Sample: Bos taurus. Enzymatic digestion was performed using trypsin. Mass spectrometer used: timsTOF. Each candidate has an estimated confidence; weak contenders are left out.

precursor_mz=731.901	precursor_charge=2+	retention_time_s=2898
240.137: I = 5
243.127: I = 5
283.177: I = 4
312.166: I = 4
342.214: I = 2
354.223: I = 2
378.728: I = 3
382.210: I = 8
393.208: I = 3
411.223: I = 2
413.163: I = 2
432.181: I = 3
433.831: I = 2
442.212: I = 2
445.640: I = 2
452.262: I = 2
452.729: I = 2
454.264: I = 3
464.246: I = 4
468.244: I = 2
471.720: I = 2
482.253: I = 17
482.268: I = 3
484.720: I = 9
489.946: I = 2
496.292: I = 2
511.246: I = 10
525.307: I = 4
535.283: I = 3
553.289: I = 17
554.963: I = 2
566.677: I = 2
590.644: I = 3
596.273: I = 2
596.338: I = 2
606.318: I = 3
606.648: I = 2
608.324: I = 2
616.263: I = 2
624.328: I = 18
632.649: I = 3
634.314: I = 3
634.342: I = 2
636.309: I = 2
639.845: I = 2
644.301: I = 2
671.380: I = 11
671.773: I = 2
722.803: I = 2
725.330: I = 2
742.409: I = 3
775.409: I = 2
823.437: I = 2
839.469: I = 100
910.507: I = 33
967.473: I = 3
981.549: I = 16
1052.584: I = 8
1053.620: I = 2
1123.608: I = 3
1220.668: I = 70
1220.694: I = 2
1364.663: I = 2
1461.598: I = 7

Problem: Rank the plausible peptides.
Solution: ELPAAAAPAGPASLAR - 99%

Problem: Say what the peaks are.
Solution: 342.21 (y3-17), 393.21 (b4-18), 411.22 (b4), 454.26 (a5), 464.25 (b5-18), 482.27 (b5), 535.28 (b6-18), 553.29 (b6), 596.34 (y6-18), 606.32 (b7-18), 624.33 (b7), 671.38 (y7), 742.41 (y8), 839.47 (y9), 910.51 (y10), 981.55 (y11), 1052.58 (y12), 1123.61 (y13), 1220.67 (y14)